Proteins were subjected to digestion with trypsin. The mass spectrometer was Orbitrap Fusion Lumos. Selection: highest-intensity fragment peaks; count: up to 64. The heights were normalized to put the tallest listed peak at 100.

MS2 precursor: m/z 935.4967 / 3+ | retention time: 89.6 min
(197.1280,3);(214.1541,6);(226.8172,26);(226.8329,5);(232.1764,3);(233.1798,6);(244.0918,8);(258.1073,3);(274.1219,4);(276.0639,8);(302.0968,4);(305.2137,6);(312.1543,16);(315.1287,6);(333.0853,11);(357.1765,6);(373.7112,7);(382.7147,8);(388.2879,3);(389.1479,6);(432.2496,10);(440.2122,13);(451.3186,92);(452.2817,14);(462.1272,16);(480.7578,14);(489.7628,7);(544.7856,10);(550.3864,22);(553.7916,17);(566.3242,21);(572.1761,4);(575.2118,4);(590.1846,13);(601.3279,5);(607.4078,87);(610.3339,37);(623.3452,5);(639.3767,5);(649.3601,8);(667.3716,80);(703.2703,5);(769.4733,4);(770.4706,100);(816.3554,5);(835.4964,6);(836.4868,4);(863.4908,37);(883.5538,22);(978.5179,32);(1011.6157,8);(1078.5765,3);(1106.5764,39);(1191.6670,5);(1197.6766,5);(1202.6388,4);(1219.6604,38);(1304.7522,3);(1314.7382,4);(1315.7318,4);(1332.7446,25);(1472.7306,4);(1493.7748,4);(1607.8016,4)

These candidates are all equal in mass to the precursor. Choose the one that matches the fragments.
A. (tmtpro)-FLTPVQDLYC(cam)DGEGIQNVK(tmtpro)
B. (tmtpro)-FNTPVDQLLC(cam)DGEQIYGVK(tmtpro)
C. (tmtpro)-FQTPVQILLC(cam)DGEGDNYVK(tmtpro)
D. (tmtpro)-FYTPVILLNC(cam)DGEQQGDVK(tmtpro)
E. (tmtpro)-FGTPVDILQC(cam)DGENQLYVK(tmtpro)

Best fit: B

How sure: confident, 99%
Fragment annotation:
- y1, 451.32
- y2, 550.39
- y3, 607.41
- y4, 770.47
- y5, 883.55
- y6, 1011.62
- y8, 1197.68
- y10, 1472.73
- b1, 452.28
- b2, 566.32
- b3, 667.37
- b5, 863.49
- b6, 978.52
- b7, 1106.58
- b8, 1219.66
- b9, 1332.74
- b11, 1607.80
- b3-H2O, 649.36
- b8-NH3, 1202.64
- b9-H2O, 1314.74
- a3, 639.38
- a5, 835.50
- a7, 1078.58
- a8, 1191.67
- a9, 1304.75
- int(PV), 197.13
- int(DQ), 244.09
- int(EQ), 258.11
- int(LC(cam)), 274.12
- int(C(cam)D), 276.06
- int(DGE), 302.10
- int(PVD), 312.15
- int(GEQ), 315.13
- int(C(cam)DG), 333.09
- int(DQL), 357.18
- int(LC(cam)D), 389.15
- int(PVDQ), 440.21
- int(C(cam)DGE), 462.13
- cleaved tag, 305.21
- b9-H2O iso1, 1315.73